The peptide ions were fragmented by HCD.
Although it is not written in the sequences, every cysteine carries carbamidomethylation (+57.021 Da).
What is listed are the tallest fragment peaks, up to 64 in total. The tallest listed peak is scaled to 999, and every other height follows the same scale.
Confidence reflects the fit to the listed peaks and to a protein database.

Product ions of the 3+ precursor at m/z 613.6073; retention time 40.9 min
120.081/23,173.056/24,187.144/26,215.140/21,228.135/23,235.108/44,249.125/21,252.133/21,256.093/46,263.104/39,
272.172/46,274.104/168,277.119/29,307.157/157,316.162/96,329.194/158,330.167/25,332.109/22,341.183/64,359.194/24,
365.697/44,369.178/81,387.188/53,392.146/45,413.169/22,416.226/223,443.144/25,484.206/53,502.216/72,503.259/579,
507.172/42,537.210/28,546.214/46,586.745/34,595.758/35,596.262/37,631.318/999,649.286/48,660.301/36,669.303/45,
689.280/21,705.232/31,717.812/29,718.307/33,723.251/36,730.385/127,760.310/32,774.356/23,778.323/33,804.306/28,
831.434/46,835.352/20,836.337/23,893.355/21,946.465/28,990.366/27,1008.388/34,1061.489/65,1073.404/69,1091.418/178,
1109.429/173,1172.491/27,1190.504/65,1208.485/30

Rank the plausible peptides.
{"GDTLDFEDDTVQSSGPR": 0.99}

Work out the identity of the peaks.
120.081 -> imm(F), 173.056 -> b2, 187.144 -> TL-28 internal, 215.140 -> TL internal, 228.135 -> VQ internal, 235.108 -> DF-28 internal, 249.125 -> FE-28 internal, 252.133 -> y5(2+), 256.093 -> b3-18, 263.104 -> DF internal, 272.172 -> y2, 274.104 -> b3, 277.119 -> FE internal, 307.157 -> y6-18(2+), 316.162 -> y6(2+), 329.194 -> y3, 330.167 -> DTL internal, 332.109 -> DDT internal, 359.194 -> a4, 365.697 -> y7(2+), 369.178 -> b4-18, 387.188 -> b4, 392.146 -> DFE internal, 416.226 -> y4, 484.206 -> b5-18, 502.216 -> b5, 503.259 -> y5, 507.172 -> DFED internal, 631.318 -> y6, 649.286 -> b6, 660.301 -> y12-18(2+), 669.303 -> y12(2+), 717.812 -> y13-18(2+), 718.307 -> y13-17(2+), 730.385 -> y7, 760.310 -> b7-18, 774.356 -> y14-18(2+), 778.323 -> b7, 831.434 -> y8, 893.355 -> b8, 946.465 -> y9, 990.366 -> b9-18, 1008.388 -> b9, 1061.489 -> y10, 1091.418 -> b10-18, 1109.429 -> b10

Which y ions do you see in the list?
y2, y3, y4, y5, y6, y7, y8, y9, y10 and y12.

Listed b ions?
b2, b3, b4, b5, b6, b7, b8, b9 and b10.

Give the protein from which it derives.
Leucine-rich repeat flightless-interacting protein 1 (LRRFIP1, Q32MZ4), residues 674 to 690.

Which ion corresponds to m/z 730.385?
The identity of the m/z 730.385 peak is y7: the last 7 residues (VQSSGPR), charge 1+.